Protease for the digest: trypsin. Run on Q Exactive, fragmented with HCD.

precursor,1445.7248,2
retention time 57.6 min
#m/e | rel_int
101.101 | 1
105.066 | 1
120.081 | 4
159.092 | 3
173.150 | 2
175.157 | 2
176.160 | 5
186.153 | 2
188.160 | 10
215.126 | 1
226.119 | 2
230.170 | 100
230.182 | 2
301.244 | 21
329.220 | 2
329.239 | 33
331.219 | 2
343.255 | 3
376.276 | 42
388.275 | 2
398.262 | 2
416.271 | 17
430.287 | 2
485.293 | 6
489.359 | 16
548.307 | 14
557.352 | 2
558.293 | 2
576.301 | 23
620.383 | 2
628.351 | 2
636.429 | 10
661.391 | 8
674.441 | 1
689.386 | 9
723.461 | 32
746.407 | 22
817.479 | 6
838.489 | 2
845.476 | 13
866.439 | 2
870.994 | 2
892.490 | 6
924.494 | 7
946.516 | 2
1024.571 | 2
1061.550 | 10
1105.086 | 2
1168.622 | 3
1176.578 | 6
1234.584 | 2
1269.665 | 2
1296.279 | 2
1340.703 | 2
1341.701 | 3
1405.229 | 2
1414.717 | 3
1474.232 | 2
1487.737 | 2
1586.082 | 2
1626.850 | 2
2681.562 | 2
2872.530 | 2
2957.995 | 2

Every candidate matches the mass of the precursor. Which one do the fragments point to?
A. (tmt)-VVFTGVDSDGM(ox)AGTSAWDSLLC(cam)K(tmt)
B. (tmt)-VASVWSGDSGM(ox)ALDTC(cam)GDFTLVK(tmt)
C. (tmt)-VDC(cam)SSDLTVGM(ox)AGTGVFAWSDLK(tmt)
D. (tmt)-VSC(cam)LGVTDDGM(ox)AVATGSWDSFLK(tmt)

Pick D, (tmt)-VSC(cam)LGVTDDGM(ox)AVATGSWDSFLK(tmt).

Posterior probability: 0.99
Peak labels: y1 +K(tmt) at 376.28 | y2 +L at 489.36 | y3 +F at 636.43 | y4 +S at 723.46 | y5 +D at 838.49 | y6 +W at 1024.57 | y8 +GS at 1168.62 | y9 +T at 1269.67 | y10 +A at 1340.70 | b1 +(tmt)-V at 329.24 | b2 +S at 416.27 | b3 +C(cam) at 576.30 | b4 +L at 689.39 | b5 +G at 746.41 | b6 +V at 845.48 | b7 +T at 946.52 | b8 +D at 1061.55 | b9 +D at 1176.58 | b2-H2O at 398.26 | b3-H2O at 558.29 | a1 at 301.24 | a2 at 388.28 | a3 at 548.31 | a4 at 661.39 | a6 at 817.48 | imm. F at 120.08 | imm. W at 159.09 | cleaved tag at 230.17 | y10 13C at 1341.70